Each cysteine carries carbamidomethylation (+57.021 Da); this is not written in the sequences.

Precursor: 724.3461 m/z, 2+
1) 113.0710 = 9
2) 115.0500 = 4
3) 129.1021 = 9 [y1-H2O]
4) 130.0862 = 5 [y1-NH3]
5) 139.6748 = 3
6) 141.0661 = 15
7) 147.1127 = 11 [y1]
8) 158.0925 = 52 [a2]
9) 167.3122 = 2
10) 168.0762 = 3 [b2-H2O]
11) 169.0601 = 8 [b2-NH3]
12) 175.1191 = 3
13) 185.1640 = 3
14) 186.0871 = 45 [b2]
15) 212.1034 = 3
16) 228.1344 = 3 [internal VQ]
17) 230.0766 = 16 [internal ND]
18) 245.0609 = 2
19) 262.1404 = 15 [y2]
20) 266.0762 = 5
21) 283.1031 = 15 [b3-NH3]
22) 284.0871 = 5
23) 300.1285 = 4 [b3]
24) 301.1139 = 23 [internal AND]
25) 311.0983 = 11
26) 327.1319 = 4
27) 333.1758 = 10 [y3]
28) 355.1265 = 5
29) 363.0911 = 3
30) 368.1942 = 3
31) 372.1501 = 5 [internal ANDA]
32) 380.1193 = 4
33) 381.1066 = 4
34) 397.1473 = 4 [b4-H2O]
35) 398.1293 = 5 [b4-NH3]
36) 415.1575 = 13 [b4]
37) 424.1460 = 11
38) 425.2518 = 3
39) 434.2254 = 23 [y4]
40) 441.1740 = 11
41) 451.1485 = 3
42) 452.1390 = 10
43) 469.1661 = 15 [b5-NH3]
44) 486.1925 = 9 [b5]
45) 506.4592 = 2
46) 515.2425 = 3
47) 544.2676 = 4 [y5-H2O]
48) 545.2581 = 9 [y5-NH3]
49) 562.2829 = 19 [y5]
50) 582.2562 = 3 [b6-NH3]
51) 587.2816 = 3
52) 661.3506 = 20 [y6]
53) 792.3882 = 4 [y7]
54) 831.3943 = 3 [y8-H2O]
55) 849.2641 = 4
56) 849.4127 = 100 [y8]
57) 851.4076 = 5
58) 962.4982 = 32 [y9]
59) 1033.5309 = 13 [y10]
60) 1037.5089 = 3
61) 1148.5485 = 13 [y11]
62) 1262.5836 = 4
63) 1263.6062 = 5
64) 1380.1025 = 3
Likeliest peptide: NANDAIGMVQTADK
Estimated confidence: high
Modified residues: none
Chemical formula: C58H98N18O23S
Calculated monoisotopic mass: 1446.6773 Da
Precursor mass error: +0.2 ppm
Share of listed intensity explained: 77%
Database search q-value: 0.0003
Source protein: Flagellin B (flaB, Q07911)
Location: 67-80
Order not fixed by the main ion series: N1-A2

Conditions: Enzyme used for proteolysis: trypsin.